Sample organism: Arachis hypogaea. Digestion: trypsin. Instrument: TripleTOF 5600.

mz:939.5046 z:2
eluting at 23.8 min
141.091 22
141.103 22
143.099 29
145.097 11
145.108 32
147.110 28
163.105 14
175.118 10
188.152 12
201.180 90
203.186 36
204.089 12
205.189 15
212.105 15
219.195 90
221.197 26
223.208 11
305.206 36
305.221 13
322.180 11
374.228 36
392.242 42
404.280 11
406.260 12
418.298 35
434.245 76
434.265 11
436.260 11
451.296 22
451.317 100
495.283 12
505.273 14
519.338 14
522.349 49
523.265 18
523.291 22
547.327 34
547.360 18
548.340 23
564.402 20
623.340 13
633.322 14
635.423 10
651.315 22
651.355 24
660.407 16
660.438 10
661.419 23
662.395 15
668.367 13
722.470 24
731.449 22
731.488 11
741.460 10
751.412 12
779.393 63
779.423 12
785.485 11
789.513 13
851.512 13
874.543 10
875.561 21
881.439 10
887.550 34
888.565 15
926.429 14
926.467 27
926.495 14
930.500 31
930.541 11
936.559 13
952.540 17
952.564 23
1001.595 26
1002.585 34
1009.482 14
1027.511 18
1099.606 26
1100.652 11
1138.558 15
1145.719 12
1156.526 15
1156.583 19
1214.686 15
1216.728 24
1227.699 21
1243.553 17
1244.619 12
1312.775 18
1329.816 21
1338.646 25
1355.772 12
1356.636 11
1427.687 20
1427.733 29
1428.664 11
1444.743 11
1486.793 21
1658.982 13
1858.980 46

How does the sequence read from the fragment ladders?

From precursor m/z 939.5046 and charge 2+, the neutral mass comes to 1876.995 Da.

Starting from water plus a proton (19.018), the y series reads from the C-terminus:
y1 451.317: +432.299 = K(+304.21)
y2 522.349: +71.032 = A
y4 722.470: +200.121 = a gap that could be L/I + S, or T + V
y5 851.512: +129.042 = E
y6 952.564: +101.052 = T
y8 1227.699: +275.135 = a gap that could be F + Q
y9 1355.772: +128.073 = Q
y10 1486.793: +131.021 = M
How far from the last y ion to MH+? 391.21 = S with the terminal +304.21

b-ion ladder, read starting at the N-terminus, from a single proton (1.007):
b1 392.242: +391.235 = S with the terminal +304.21
b2 523.291: +131.049 = M
b3 651.355: +128.064 = Q
b5 926.467: +275.112 = a gap that could be F + Q, or M(+15.99) + Q
b6 1027.511: +101.044 = T

From these steps alone: (+304.21)-SMQ(275.112 Da)TE(200.121 Da)AK(+304.21).

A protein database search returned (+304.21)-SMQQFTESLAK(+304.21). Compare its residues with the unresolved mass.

QF weighs 275.127, for the gap of 275.112.
SL weighs 200.116, for the gap of 200.121.
The whole peptide comes to 1877.018 Da, against 1876.995 measured.

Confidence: 99%
Fragment matches: y1 at 451.317 | y2 at 522.349 | y4 at 722.470 | y5 at 851.512 | y6 at 952.564 | y8 at 1227.699 | y9 at 1355.772 | y10 at 1486.793 | b1 at 392.242 | b2 at 523.291 | b3 at 651.355 | b4 at 779.393 | b5 at 926.467 | b6 at 1027.511 | b7 at 1156.583 | b10 at 1427.733 | b2-18 at 505.273 | b3-18 at 633.322 | b7-18 at 1138.558 | b9-18 at 1338.646 | a2 at 495.283 | a3 at 623.340 | a4 at 751.412 | prec-18^2+ at 930.500